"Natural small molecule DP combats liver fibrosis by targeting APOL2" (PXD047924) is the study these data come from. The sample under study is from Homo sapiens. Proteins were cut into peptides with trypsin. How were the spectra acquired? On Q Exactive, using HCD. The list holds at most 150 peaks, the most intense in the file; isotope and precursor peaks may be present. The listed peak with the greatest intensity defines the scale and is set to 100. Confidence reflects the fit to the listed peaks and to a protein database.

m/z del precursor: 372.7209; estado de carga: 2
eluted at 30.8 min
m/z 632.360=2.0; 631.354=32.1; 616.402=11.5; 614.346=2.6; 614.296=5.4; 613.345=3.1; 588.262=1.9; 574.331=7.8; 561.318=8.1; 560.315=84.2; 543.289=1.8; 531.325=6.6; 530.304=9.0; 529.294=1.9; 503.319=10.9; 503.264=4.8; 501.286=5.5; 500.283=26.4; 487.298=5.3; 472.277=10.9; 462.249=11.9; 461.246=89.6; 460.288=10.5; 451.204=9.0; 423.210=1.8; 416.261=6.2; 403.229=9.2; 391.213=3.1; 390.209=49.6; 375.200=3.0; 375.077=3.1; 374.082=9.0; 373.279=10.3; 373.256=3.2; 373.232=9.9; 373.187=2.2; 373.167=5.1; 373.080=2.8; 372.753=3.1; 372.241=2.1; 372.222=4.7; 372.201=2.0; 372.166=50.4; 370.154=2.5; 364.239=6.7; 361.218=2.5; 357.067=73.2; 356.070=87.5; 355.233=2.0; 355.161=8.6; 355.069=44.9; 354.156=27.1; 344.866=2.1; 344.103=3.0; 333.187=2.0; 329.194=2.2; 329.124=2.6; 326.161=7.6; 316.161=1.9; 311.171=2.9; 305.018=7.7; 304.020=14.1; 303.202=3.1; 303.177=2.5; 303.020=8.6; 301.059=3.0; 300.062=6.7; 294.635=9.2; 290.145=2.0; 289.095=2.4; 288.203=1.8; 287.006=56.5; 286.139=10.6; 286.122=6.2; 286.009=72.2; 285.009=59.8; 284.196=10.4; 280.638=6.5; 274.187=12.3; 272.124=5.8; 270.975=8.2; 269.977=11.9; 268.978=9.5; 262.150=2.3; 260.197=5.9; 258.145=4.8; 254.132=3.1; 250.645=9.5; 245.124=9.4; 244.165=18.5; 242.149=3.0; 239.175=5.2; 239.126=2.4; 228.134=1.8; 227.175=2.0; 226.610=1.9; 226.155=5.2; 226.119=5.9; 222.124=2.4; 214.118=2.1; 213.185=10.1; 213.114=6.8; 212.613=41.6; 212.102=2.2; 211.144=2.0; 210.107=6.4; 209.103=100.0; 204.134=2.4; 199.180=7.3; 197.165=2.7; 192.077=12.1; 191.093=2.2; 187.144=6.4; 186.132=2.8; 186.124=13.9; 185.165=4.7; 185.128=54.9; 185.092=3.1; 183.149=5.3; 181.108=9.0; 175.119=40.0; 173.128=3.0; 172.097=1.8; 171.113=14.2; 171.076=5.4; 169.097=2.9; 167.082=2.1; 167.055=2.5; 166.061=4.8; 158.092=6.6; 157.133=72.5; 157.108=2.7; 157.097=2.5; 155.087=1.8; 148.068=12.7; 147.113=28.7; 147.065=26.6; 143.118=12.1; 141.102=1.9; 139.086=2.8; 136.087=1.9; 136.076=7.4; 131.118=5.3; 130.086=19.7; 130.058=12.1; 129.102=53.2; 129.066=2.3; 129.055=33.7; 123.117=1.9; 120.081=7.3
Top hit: ALVAGASR, 0.90
Modifications: none
Molecular formula: C31H57N11O10
Share of listed intensity explained: 24%
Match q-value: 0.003
Neutral mass: 743.427 Da
Order taken from the database: A1-L2
Matched peaks: 175.119 -> y1, 262.150 -> y2, 333.187 -> y3, 390.209 -> y4, 461.246 -> y5, 560.315 -> y6, 185.128 -> b2, 284.196 -> b3, 355.233 -> b4, 157.108 -> y1-H2O, 158.092 -> y1-NH3, 245.124 -> y2-NH3, 316.161 -> y3-NH3, 372.201 -> y4-H2O, 222.124 -> y5-H2O++, 543.289 -> y6-NH3, 157.133 -> a2, 228.134 -> internal VAG, 186.132 -> b2 isotope, 391.213 -> y4 isotope, 462.249 -> y5 isotope, 561.318 -> y6 isotope